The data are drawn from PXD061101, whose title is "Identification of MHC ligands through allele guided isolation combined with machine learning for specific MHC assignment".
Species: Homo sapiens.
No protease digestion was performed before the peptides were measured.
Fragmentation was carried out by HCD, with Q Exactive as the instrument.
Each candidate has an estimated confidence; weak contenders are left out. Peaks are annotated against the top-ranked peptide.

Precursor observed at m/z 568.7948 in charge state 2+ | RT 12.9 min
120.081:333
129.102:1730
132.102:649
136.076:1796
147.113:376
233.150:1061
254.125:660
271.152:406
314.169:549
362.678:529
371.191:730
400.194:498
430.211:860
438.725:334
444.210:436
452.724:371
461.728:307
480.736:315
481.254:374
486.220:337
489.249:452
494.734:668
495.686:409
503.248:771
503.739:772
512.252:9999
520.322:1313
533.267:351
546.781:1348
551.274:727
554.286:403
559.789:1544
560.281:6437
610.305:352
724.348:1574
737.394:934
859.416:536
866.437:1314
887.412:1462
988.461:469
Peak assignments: 132.102 -> y1 +L, 233.150 -> y2 +T, 737.394 -> y6, 866.437 -> y7 +E, 271.152 -> b2 +NR, 400.194 -> b3 +E, 314.169 -> b5²⁺ +AR, 371.191 -> b6²⁺ +N, 452.724 -> b7²⁺ +Y, 503.248 -> b8²⁺ +T, 254.125 -> b2-NH3, 610.305 -> b5-NH3, 724.348 -> b6-NH3, 362.678 -> b6-NH3²⁺, 887.412 -> b7-NH3, 444.210 -> b7-NH3²⁺, 988.461 -> b8-NH3, 494.734 -> b8-NH3²⁺, 559.789 -> prec-H2O²⁺, 560.281 -> prec-NH3²⁺, 136.076 -> imm Y
Peptide candidates:
#1 NREARNYTL, near certain
Mods: none
Elemental formula: C47H77N17O16
Calculated mass: 1135.5734 Da
Explained intensity: 52%
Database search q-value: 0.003
Organism: Homo sapiens
Order not fixed by the main ion series: N1-R2, A4-R5